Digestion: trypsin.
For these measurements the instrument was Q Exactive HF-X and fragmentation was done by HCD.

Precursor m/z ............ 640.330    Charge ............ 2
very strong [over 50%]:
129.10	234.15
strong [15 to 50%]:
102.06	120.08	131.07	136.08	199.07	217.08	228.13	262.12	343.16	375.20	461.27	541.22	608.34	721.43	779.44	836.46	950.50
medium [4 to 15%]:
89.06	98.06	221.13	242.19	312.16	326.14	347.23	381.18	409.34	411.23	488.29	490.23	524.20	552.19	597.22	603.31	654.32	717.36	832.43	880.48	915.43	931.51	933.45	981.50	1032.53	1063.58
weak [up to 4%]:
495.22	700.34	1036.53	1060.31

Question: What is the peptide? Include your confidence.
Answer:
* ESLNDLFNIKS - secure, 99%

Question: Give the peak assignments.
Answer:
| m/z | ion |
|---|---|
| 102.06 | a1 |
| 120.08 | Imm-F |
| 199.07 | b2-H2O |
| 217.08 | b2 |
| 228.13 | int. LN |
| 234.15 | y2 |
| 242.19 | int. IK |
| 262.12 | int. FN |
| 312.16 | b3-H2O |
| 343.16 | int. LND |
| 347.23 | y3 |
| 375.20 | int. LFN |
| 461.27 | y4 |
| 488.29 | int. LFNI |
| 490.23 | int. NDLF |
| 541.22 | b5-H2O |
| 608.34 | y5 |
| 654.32 | b6-H2O |
| 721.43 | y6 |
| 836.46 | y7 |
| 950.50 | y8 |
| 1063.58 | y9 |

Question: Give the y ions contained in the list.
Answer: y2, y3, y4, y5, y6, y7, y8 and y9.

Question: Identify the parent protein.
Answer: ribose-phosphate diphosphokinase (PF3D7_1325100, Q8IE67), residues 427 to 437.